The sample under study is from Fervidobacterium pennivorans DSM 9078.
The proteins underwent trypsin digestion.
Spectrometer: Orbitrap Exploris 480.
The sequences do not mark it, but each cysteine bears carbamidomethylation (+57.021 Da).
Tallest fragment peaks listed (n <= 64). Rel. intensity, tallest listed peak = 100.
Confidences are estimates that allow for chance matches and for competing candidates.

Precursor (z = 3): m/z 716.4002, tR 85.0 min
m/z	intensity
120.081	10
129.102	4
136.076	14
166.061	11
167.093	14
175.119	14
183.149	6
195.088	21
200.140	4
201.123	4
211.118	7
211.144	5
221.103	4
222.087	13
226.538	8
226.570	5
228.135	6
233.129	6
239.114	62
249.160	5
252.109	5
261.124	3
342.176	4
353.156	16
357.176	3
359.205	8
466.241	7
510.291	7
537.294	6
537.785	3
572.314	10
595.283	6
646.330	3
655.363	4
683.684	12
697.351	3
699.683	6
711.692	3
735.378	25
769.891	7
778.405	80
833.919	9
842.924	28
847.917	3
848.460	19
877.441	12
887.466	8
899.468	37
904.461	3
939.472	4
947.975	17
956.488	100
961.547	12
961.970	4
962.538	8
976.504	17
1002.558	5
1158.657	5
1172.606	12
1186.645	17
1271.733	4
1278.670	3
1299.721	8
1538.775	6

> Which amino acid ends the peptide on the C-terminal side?
Arginine (R).

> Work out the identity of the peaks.
136.076 -> imm. Y; 175.119 -> y1; 249.160 -> a2; 342.176 -> y3-NH3; 359.205 -> y3; 572.314 -> y5; 735.378 -> y6; 848.460 -> y7; 877.441 -> b7; 961.547 -> y8; 976.504 -> b8; 1158.657 -> a10; 1186.645 -> b10; 1271.733 -> a11; 1299.721 -> b11

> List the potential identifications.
{"YLSERLDVPIIIYNVPSR": "confident"}

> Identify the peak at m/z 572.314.
The peak at m/z 572.314 is y5: the last 5 residues (NVPSR), charge 1+.

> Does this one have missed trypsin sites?
1, namely after R5.

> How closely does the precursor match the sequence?
That is an error of +0.1 ppm, since the calculated m/z is 716.4002.